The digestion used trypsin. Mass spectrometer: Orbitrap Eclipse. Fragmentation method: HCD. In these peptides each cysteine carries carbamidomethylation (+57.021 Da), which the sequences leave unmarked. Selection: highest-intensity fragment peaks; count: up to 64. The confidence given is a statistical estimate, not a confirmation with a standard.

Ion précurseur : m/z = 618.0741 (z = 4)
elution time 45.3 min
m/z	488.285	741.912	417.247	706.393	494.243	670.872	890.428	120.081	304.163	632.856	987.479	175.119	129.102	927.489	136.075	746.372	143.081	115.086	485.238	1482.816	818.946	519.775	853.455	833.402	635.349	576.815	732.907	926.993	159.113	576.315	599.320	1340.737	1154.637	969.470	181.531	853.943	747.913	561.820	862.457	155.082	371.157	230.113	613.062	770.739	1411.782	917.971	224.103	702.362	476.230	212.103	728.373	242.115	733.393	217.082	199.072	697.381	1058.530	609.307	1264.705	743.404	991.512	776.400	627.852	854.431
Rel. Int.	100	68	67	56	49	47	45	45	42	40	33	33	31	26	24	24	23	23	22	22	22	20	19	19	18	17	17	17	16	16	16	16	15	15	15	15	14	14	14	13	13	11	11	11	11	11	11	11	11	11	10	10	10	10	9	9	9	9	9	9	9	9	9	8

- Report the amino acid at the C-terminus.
  Residue: arginine (R).

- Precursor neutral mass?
  2468.267 Da, the result of (m/z minus 1.00728) times 4.

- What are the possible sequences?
  AASVSSLHERILFAPGSEEAIER
Reliability: 0.99

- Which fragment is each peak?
  m/z 175.12: y1
m/z 304.16: y2
m/z 417.25: y3
m/z 488.29: y4
m/z 746.37: y6
m/z 833.40: y7
m/z 890.43: y8
m/z 987.48: y9
m/z 494.24: y9^2
m/z 1058.53: y10
m/z 927.49: y16^2
m/z 776.40: y21^3
m/z 143.08: b2
m/z 230.11: b3
m/z 519.78: b10^2
m/z 576.32: b11^2
m/z 1264.71: b12
m/z 632.86: b12^2
m/z 1411.78: b13
m/z 706.39: b13^2
m/z 1482.82: b14
m/z 741.91: b14^2
m/z 818.95: b16^2
m/z 862.46: b17^2
m/z 926.99: b18^2
m/z 991.51: b19^2
m/z 599.32: y5-H2O
m/z 969.47: y9-H2O
m/z 212.10: b3-H2O
m/z 485.24: b6-H2O
m/z 697.38: b13-H2O^2
m/z 732.91: b14-H2O^2
m/z 733.39: b14-NH3^2
m/z 853.46: b17-H2O^2
m/z 853.94: b17-NH3^2
m/z 917.97: b18-H2O^2
m/z 115.09: a2
m/z 155.08: internal PG
m/z 199.07: internal SE-H2O
m/z 217.08: internal SE
m/z 224.10: internal PGS-H2O
m/z 242.12: internal PGS
m/z 371.16: internal PGSE
m/z 120.08: imm(F)
m/z 576.82: b11^2 M+1

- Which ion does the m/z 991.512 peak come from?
  The ion b19^2 gives the peak at m/z 991.512; it corresponds to the first 19 residues (AASVSSLHERILFAPGSEE), charge 2+.

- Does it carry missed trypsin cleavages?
  1 missed, following R10.

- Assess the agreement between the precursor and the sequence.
  The calculated m/z equals 618.0738; accordingly, the error equals +0.5 ppm.